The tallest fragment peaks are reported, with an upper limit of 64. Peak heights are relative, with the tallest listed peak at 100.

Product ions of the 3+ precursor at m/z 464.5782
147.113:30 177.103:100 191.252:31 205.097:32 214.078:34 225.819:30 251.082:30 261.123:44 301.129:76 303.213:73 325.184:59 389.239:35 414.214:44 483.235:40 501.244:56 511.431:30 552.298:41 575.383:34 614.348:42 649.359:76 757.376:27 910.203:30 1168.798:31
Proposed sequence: YHLSLEPYLEK
Match confidence: 99%
Modifications: none
Precursor error: -0.4 ppm
Cleavages seen: 7 of 10
Species: Mus musculus
Measured neutral mass: 1390.713 Da
Residues the ladder does not order: Y1-H2, L5-E6, L9-E10
Ion assignments: 147.11 y1 +K, 389.24 y3 +LE, 552.30 y4 +Y, 649.36 y5 +P, 325.18 y5(2+), 301.13 b2 +YH, 414.21 b3 +L, 501.24 b4 +S, 483.24 b4-H2O, 261.12 PY internal

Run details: The sample derives from Mus musculus. Enzymatic digestion was performed using trypsin. How were the spectra acquired? On Orbitrap Exploris 480, using HCD.